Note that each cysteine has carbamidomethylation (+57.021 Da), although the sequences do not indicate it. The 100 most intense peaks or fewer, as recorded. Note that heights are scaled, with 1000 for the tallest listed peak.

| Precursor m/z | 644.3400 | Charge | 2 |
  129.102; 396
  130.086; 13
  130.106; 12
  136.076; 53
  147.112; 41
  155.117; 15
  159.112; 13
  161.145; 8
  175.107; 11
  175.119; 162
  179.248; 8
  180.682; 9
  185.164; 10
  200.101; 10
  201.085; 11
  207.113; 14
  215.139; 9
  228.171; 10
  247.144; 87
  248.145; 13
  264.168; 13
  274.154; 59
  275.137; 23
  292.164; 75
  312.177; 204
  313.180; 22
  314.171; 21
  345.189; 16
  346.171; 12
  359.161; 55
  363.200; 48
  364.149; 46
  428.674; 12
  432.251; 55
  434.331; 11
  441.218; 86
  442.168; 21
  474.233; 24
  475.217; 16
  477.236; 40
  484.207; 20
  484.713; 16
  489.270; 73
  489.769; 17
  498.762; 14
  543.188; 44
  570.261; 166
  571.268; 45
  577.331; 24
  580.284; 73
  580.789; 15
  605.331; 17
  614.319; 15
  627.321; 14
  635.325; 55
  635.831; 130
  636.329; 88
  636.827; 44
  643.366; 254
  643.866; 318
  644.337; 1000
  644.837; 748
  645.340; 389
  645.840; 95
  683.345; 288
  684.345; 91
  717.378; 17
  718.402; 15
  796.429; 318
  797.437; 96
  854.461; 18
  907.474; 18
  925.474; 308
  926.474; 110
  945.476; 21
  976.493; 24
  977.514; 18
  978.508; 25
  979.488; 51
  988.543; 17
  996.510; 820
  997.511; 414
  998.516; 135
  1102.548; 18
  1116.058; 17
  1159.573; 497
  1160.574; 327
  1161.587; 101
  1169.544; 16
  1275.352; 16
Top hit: KYAELLEEHR
Conf.: 99%
Modifications: none; Chemical formula: C57H90N16O18; Error: +2.8 ppm; Share of listed intensity explained: 81%; Cleavages seen: 9 of 9; Organism: Homo sapiens; Measured neutral mass: 1286.665 Da
Peak labels:
136.08 → Imm-Y
175.12 → y_1
201.09 → internal-AE
264.17 → a_2
274.15 → b_2-H2O
275.14 → b_2-NH3
292.16 → b_2
312.18 → y_2
313.18 → y_2 isotope
314.17 → internal-AEL
345.19 → b_3-H2O
346.17 → b_3-NH3
363.20 → b_3
364.15 → internal-YAE
441.22 → y_3
474.23 → b_4-H2O
475.22 → b_4-NH3
477.24 → internal-YAEL
498.76 → y_8^2+
570.26 → y_4
571.27 → y_4 isotope
577.33 → a_5
580.28 → y_9^2+
580.79 → y_9^2+ isotope
605.33 → b_5
635.33 → parent-H2O^2+
635.83 → parent-NH3^2+
636.33 → parent-NH3^2+ isotope
636.83 → parent-NH3^2+ 2nd isotope
644.34 → parent^2+
644.84 → parent^2+ isotope
645.34 → parent^2+ 2nd isotope
645.84 → parent^2+ 3rd isotope
683.35 → y_5
684.35 → y_5 isotope
718.40 → b_6
796.43 → y_6
797.44 → y_6 isotope
907.47 → y_7-H2O
925.47 → y_7
926.47 → y_7 isotope
976.49 → b_8
978.51 → y_8-H2O
979.49 → y_8-NH3
996.51 → y_8
997.51 → y_8 isotope
998.52 → y_8 2nd isotope
1159.57 → y_9
1160.57 → y_9 isotope
1161.59 → y_9 2nd isotope

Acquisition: This one is from Homo sapiens. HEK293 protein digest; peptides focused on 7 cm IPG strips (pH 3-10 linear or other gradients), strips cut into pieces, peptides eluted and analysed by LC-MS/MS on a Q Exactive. The sample: run type: fraction series; strain: HEK293; material: cells; fraction: 14. The digestion used trypsin. MS2 fragmentation method: HCD.